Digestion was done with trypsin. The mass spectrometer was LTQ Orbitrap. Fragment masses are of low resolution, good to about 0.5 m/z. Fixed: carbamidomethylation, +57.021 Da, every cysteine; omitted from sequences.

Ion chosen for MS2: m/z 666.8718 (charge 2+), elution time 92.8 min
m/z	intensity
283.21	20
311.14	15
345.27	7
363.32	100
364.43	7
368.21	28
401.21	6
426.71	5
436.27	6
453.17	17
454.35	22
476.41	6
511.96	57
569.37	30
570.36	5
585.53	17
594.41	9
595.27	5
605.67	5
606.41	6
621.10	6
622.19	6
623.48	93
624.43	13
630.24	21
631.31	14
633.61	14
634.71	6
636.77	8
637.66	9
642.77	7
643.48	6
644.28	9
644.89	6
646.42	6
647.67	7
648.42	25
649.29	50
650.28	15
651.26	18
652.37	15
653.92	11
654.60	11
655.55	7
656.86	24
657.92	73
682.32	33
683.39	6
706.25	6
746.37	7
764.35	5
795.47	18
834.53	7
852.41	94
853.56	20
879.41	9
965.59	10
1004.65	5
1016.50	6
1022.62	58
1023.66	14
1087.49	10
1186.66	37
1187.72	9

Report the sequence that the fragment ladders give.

The neutral mass calculated from the precursor m/z 666.8718 and charge 2+ is 1331.729 Da.

Beginning at water plus a proton (19.018), read the y ions from the C-terminus:
y? 454.35: +435.33 = a gap (residues unknown)
y? 569.37: +115.02 = D
y? 682.32: +112.95 = L/I
y? 795.47: +113.15 = L/I
y? 852.41: +56.94 = G
y? 965.59: +113.18 = L/I
y? 1022.62: +57.03 = G
From the end of the y ladder to the whole peptide (MH+): 310.12 = a gap consistent with F + Y, or M(+15.99) + Y

Beginning at a proton (1.007), read the b ions from the N-terminus:
b2 311.14: +310.13 = a gap consistent with F + Y, or M(+15.99) + Y
b3 368.21: +57.07 = G
b? 651.26: +283.05 = a gap consistent with P + W
b? 764.35: +113.09 = L/I
b? 879.41: +115.06 = D
b? 1016.50: +137.09 = H
b? 1087.49: +70.99 = A
b? 1186.66: +99.17 = V
From the end of the b ladder to the whole peptide (MH+, less water): 128.07 = K/Q

These steps get as far as [310.13 Da]GLGLLDHAV(K/Q), leaving the gaps open. Each L may be isoleucine.

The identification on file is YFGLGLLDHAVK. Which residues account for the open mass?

310.13 Da is YF, whose residues add up to 310.132.
Peptide mass: 1331.724 Da (calculated).

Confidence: near certain, 99%
Peak identities: a2 = 283.21, b2 = 311.14, b3 = 368.21, y8(2+) = 426.71, y4-18 = 436.27, a4 = 453.17, y4 = 454.35, y10(2+) = 511.96, y5 = 569.37, y5 isotope = 570.36, y11(2+) = 585.53, b6 = 651.26, precursor-18(2+) = 657.92, y6 = 682.32, y6 isotope = 683.39, b7-18 = 746.37, b7 = 764.35, y7 = 795.47, y8-18 = 834.53, y8 = 852.41, y8 isotope = 853.56, b8 = 879.41, y9 = 965.59, y10-18 = 1004.65, b9 = 1016.50, y10 = 1022.62, y10 isotope = 1023.66, b10 = 1087.49, b11 = 1186.66, b11 isotope = 1187.72